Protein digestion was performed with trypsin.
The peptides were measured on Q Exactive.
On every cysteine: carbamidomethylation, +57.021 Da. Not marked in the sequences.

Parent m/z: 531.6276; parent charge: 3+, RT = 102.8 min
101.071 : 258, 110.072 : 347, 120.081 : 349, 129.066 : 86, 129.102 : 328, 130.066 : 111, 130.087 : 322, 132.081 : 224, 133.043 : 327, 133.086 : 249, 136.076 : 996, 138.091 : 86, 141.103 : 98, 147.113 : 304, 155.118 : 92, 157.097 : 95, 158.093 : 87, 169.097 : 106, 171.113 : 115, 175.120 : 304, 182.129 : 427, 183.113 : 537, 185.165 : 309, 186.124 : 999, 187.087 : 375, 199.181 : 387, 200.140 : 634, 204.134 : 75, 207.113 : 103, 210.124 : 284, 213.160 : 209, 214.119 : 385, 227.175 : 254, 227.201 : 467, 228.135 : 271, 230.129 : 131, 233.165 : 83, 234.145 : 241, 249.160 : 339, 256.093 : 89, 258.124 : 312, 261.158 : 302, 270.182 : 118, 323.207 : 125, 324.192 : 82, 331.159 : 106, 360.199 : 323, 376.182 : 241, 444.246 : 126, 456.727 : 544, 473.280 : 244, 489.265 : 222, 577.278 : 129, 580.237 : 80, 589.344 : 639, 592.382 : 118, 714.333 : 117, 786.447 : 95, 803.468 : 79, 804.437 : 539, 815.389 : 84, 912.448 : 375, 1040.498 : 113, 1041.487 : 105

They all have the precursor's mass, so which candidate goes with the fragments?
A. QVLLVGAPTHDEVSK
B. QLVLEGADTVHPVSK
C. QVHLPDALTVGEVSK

The answer is A. The b and y ions that match come to 9 for A, 2 for B and 4 for C.

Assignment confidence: almost certain, 99%
Peak assignments: [(200.14, "a(2)"), (456.73, "y(8)(2+)"), (912.45, "y(8)"), (110.07, "immonium H"), (129.10, "y(1)-18"), (130.09, "y(1)-17"), (147.11, "y(1)"), (210.12, "b(2)-18"), (228.14, "b(2)"), (101.07, "a(1)"), (234.15, "y(2)"), (577.28, "y(5)"), (444.25, "y(4)-18"), (323.21, "b(3)-18"), (592.38, "b(6)-18"), (270.18, "internal-LVG"), (714.33, "y(6)"), (1040.50, "y(10)"), (815.39, "y(7)"), (324.19, "b(3)-17"), (580.24, "internal-PTHDE")]